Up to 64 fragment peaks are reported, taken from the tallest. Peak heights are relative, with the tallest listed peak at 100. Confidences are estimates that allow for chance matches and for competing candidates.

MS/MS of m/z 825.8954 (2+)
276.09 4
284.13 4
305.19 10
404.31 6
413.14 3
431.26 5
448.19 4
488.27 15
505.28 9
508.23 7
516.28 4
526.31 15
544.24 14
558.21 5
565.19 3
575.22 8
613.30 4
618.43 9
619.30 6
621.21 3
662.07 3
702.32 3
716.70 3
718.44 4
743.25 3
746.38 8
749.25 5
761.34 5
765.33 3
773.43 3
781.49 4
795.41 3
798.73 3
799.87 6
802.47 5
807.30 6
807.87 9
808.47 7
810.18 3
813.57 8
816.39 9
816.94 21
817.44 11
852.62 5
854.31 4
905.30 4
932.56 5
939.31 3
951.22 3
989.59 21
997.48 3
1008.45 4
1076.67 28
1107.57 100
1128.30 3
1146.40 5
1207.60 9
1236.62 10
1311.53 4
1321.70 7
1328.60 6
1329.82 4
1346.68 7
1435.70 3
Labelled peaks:
ion	m/z
y3 +GTK	305.19
y4 +V	404.31
y5 +T	505.28
y6 +L	618.43
y7 +Q	746.38
y8 +W	932.56
y9 +G	989.59
y10 +S	1076.67
y11 +M	1207.60
y12 +N	1321.70
y13 +N	1435.70
y13(2+)	718.44
b5	575.22
b8 +SGW	905.30
b10 +QL	1146.40
b12 +TV	1346.68
y5-17	488.27
b5-17	558.21
b7-17	702.32
b12-18	1328.60
parent-18(2+)	816.94
Interpretation: NTNNMSGWQLTVGTK
Estimated probability: 99%
Runners-up: nothing close
Monoisotopic mass: 1649.7832 Da | Precursor error: -4.2 ppm | Cleavages seen: 11 of 14 | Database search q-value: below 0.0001 | From protein: UMP-CMP kinase (AB1Y20_000184, A0AB34K458) | Protein's organism: Prymnesium parvum | Neutral mass: 1649.776 Da

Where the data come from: The sample analysed here came from Prymnesium parvum. Sample details: strain: 12B1; material: lyophilized cell pellet; extract: tryptic peptides (urea/SDS lysate). The protease used was trypsin. For these measurements the instrument was Orbitrap Fusion and fragmentation was done by CID. Fragment masses are of low resolution, good to about 0.5 m/z.